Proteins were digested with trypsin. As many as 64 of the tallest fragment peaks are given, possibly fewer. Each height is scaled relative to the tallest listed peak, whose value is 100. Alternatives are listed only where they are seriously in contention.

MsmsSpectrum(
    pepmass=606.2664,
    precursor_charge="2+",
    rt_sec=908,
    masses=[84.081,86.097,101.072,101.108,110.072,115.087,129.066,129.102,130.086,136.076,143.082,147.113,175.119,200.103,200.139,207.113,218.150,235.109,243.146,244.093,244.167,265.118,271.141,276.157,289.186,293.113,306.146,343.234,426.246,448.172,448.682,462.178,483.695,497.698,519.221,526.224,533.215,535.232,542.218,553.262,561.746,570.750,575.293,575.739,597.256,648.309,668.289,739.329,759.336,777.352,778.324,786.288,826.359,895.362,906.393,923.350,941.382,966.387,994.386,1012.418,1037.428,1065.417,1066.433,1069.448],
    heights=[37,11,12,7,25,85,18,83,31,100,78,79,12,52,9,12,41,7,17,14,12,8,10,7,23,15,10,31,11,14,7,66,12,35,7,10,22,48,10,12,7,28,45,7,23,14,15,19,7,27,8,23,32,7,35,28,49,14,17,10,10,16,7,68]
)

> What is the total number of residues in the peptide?
Peptide length = 12 residues.

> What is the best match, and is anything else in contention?
AAGADSADNYEK - good, 90%

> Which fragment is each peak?
136.08 immonium Y, 115.09 a2, 129.10 y1-H2O, 147.11 y1, 143.08 b2, 1069.45 y10, 200.10 b3, 941.38 y8, 535.23 y10(2+), 84.08 immonium K-NH3, 826.36 y7, 130.09 y1-NH3, 570.75 y11(2+), 597.26 prec-H2O(2+), 739.33 y6, 129.07 int. AG, 243.15 a4, 1065.42 b11, 668.29 y5, 293.11 int. YE, 244.09 int. GAD, 101.07 int. AG-CO, 553.26 y4, 1012.42 y9, 526.22 b7-H2O, 271.14 b4, 265.12 int. YE-CO, 101.11 immonium K, 561.75 y11-H2O(2+), 276.16 y2